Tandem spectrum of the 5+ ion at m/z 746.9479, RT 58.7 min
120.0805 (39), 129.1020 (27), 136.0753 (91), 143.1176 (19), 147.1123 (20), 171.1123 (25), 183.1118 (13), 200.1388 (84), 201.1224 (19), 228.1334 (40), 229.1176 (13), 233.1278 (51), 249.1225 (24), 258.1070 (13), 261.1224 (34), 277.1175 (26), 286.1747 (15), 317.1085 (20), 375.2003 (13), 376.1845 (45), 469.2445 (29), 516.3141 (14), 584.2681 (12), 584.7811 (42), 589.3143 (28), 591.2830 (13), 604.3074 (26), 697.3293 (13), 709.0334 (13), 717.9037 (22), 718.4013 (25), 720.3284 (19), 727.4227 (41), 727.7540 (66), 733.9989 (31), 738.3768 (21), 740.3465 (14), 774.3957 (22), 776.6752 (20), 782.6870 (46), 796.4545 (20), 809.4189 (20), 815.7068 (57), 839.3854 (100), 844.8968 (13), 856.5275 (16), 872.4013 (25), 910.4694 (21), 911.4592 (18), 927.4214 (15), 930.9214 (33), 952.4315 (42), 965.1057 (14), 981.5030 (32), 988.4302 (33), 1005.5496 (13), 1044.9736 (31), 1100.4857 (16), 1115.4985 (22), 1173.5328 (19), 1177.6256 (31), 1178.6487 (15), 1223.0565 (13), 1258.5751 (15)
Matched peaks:
| m/z | ion |
|---|---|
| 120.0805 | imm(F) |
| 129.1020 | y1-H2O |
| 136.0753 | imm(Y) |
| 143.1176 | internal VA-CO |
| 147.1123 | y1 |
| 171.1123 | internal VA |
| 200.1388 | a2 |
| 201.1224 | internal VE-CO |
| 228.1334 | b2 |
| 229.1176 | internal VE |
| 249.1225 | internal FE-CO |
| 258.1070 | internal EQ |
| 277.1175 | internal FE |
| 375.2003 | b3 |
| 584.7811 | y11²⁺ |
| 720.3284 | b6-H2O |
| 774.3957 | y7 |
| 782.6870 | y21³⁺ |
| 815.7068 | y22³⁺ |
| 839.3854 | y23³⁺ |
| 844.8968 | y15²⁺ |
| 872.4013 | y24³⁺ |
| 911.4592 | y8 |
| 930.9214 | y17²⁺ |
| 952.4315 | b8 |
| 965.1057 | y26³⁺ |
| 988.4302 | y18²⁺ |
| 1044.9736 | y19²⁺ |
| 1100.4857 | y20-NH3²⁺ |
| 1115.4985 | b9 |
| 1173.5328 | y21²⁺ |
| 1223.0565 | y22²⁺ |
| 1258.5751 | y23²⁺ |
Best match: NIFESFVDYVAVEQLDGDNKYDAGEHGLQEAEK isolated at M+1 (prob. 90%)
Formula: C164H241N41O59 | Organism: Homo sapiens | Precursor neutral mass: 3729.703 Da (M+1 peak)

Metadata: Sample species: Homo sapiens. The peptides result from digestion with trypsin. Note that fragmentation was by HCD.